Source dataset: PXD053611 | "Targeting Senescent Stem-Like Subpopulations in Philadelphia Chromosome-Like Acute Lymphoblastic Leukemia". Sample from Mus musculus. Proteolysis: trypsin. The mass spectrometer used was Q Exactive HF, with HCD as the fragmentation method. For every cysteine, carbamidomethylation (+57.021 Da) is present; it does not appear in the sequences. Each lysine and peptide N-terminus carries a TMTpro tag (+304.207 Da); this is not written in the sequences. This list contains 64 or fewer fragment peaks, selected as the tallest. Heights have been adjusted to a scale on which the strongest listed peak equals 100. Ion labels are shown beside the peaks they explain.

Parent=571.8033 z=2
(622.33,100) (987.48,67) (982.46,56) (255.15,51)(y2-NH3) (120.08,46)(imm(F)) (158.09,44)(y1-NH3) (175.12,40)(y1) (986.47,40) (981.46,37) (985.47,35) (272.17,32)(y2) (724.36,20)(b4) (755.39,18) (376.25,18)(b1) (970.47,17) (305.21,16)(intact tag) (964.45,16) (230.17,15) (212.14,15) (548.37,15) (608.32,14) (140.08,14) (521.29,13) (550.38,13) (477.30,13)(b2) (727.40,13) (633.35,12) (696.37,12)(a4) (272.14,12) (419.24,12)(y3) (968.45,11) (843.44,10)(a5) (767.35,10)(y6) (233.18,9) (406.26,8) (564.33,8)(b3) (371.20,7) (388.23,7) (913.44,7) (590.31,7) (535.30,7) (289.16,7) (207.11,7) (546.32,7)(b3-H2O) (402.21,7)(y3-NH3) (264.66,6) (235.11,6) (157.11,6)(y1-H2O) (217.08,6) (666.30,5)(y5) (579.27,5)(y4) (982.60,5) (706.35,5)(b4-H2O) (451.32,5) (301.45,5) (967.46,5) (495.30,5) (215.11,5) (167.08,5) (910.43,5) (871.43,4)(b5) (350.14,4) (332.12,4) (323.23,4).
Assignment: ATSCFPR, probability 0.99
Chemical formula: C43[13C]7H80N12[15N]2O14S
Intensity explained: 36%
Cleavages seen: 6 of 6
Taxon: Mus musculus